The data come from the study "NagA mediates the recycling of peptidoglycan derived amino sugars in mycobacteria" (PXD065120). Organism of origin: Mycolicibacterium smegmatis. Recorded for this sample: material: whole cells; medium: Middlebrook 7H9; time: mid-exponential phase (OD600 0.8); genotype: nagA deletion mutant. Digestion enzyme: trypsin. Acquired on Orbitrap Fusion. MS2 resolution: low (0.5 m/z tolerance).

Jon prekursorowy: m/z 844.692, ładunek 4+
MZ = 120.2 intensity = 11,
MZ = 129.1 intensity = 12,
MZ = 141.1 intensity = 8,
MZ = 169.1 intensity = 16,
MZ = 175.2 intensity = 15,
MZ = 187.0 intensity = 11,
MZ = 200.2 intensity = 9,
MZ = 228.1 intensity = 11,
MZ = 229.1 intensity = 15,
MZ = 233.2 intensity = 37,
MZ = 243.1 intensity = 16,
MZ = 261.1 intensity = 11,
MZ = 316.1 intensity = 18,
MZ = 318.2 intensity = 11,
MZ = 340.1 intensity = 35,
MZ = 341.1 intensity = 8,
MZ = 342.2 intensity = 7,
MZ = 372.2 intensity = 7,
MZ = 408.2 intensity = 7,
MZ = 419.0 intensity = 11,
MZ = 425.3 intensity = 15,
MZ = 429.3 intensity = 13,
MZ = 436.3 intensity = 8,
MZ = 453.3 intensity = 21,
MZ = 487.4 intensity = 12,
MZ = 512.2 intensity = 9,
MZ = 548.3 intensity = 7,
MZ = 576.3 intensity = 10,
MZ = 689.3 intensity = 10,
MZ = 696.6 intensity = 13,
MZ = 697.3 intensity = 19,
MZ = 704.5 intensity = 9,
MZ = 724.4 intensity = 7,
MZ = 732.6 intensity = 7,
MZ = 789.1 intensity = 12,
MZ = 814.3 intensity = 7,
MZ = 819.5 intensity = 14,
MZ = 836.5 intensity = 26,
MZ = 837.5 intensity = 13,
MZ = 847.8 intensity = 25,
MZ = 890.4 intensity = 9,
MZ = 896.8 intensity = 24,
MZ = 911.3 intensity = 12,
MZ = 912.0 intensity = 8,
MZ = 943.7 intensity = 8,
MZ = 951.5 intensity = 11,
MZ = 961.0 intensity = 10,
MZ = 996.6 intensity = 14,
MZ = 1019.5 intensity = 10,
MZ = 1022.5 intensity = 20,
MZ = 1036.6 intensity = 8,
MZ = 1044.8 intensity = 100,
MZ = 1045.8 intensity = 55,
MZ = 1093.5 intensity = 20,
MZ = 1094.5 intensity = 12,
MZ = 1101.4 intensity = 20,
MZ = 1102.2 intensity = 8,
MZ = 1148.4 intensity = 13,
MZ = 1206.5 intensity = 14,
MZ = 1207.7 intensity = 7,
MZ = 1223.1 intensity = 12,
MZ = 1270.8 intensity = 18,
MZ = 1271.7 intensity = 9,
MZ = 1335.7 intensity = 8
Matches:
1) FIGEEIFPGGQLPAVEDIEKLAADSGFKLER, 0.99
PTMs: none
Molecular formula: C154H239N37O48
Matched intensity: 49%
Taxon: Mycolicibacterium smegmatis
Assigned peaks: y19^2 at 1044.8, a2 at 233.2, y7 or b7 at 836.5, y24^3 at 847.8, y10 at 1093.5, y20^2 at 1101.4, y9 at 1022.5, y24^2 or b24^2 at 1270.8, b2-18 at 243.1, y1 at 175.2, y7-17 at 819.5, y11 at 1206.5, b4-18 at 429.3, y10+i at 1094.5, y16^2 at 911.3, y14^2 at 789.1, y7^2 or b7^2 at 419.0, b3 at 318.2, y8 at 951.5, b2 at 261.1, b5 at 576.3, b6 at 689.3, y17^2 at 961.0, y13^2 at 732.6, a5 at 548.3, y11+i at 1207.7